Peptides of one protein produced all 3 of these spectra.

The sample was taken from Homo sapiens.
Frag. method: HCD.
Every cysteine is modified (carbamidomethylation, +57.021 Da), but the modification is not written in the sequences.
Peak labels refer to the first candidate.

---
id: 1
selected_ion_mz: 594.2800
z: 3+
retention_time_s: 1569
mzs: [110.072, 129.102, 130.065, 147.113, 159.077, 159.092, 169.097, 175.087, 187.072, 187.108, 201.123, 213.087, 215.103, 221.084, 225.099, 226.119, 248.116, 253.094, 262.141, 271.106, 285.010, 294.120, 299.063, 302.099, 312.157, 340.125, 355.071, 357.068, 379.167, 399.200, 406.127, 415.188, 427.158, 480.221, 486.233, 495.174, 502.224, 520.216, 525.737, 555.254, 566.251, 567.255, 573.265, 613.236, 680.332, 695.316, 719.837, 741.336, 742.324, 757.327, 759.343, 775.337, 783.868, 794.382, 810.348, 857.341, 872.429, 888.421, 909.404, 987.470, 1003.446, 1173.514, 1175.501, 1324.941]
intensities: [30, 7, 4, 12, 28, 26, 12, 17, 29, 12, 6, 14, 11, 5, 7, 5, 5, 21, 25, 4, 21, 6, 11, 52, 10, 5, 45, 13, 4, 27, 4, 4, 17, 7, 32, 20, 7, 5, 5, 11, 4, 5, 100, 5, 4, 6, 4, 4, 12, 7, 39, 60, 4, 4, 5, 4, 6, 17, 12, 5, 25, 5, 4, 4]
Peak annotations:
mz,ion
147.113,y1 +K
262.141,y2 +D
399.200,y3 +H
486.233,y4 +S
573.265,y5 +S
759.343,y6 +W
872.429,y7 +L
1173.514,y10 +DAD
719.837,y12^2 +HK
783.868,y14^2 +GA
215.103,b2 +VN(deam)
480.221,b5 +GAH
794.382,b8 +KDA
909.404,b9 +D
129.102,y1-18
555.254,y5-18
741.336,y6-18
742.324,y6-17
187.108,a2
159.077,internal DA-28
187.072,internal DA
225.099,internal SH
253.094,internal HD
302.099,internal DAD
340.125,internal SHD
427.158,internal SSHD
110.072,imm. H
159.092,imm. W
Putative peptide: VN(deam)GAHKDADLWSSHDK
ID confidence: 99%

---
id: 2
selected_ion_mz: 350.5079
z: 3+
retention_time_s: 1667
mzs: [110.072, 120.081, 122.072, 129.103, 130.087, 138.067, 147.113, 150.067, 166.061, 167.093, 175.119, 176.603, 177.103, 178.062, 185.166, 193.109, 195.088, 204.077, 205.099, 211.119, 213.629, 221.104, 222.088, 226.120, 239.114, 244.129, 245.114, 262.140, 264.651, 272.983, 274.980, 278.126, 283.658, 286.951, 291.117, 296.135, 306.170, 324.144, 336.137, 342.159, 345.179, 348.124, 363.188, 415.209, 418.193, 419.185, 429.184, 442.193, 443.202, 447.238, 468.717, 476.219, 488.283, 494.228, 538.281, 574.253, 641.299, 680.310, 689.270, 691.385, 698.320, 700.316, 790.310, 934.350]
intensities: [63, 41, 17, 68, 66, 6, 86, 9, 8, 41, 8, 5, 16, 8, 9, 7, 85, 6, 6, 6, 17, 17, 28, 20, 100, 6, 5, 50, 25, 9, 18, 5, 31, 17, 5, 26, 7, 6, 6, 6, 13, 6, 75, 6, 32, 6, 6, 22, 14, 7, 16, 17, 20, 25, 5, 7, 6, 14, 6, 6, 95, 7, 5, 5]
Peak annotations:
mz,ion
147.113,y1 +K
262.140,y2 +D
363.188,y3 +T
494.228,y4 +M
641.299,y5 +F
698.320,y6 +G
418.193,y7^2 +H
468.717,y8^2 +T
176.603,b3^2 +LTH
129.103,y1-18
130.087,y1-17
244.129,y2-18
245.114,y2-17
345.179,y3-18
476.219,y4-18
680.310,y6-18
538.281,b5-18
443.202,b8-18^2
167.093,internal HG-28
177.103,internal GF-28
195.088,internal HG
205.099,internal GF
211.119,internal TH-28
221.104,internal TH-18
239.114,internal TH
278.126,internal THG-18
296.135,internal THG
336.137,internal GFM
342.159,internal HGF
348.124,internal MTD
110.072,imm. H
120.081,imm. F
Putative peptide: LTHGFMTDK
ID confidence: 99%

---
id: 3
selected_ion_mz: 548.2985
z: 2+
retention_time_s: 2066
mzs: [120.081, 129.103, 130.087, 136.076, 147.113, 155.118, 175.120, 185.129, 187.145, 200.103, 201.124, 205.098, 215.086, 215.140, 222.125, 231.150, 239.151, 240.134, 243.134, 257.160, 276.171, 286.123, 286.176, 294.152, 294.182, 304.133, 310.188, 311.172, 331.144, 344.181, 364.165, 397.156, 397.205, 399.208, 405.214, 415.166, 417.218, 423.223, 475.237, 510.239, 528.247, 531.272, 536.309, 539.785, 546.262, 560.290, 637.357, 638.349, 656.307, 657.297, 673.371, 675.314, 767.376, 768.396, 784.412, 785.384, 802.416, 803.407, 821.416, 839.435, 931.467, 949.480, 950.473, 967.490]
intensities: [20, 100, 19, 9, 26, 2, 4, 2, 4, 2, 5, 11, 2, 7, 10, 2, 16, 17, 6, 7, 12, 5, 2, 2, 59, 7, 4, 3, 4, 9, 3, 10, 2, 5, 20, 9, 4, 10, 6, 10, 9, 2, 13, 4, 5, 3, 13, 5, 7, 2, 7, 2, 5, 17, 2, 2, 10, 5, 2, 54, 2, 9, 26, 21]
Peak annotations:
mz,ion
147.113,y1 +K
294.182,y2 +F
423.223,y3 +E
536.309,y4 +L
637.357,y5 +T
768.396,y6 +M
839.435,y7 +A
967.490,y8 +Q
257.160,b2 +KQ
560.290,b5 +AMT
673.371,b6 +L
802.416,b7 +E
949.480,b8 +F
129.103,y1-18
130.087,y1-17
276.171,y2-18
405.214,y3-18
821.416,y7-18
950.473,y8-17
239.151,b2-18
240.134,b2-17
310.188,b3-18
311.172,b3-17
784.412,b7-18
785.384,b7-17
931.467,b8-18
539.785,precursor-17^2
187.145,internal TL-28
200.103,internal QA
215.140,internal TL
243.134,internal LE
286.123,internal AMT-18
304.133,internal AMT
331.144,internal QAM
344.181,internal TLE
417.218,internal AMTL
120.081,imm. F
Putative peptide: KQAMTLEFK
ID confidence: 99%

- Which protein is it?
  Serine hydroxymethyltransferase, cytosolic (SHMT1, P34896).

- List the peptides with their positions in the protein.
  VNGAHKDADLWSSHDK (5-20), LTHGFMTDK (149-157), KQAMTLEFK (317-325).

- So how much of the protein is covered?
  7% of the sequence (34 out of 483 residues).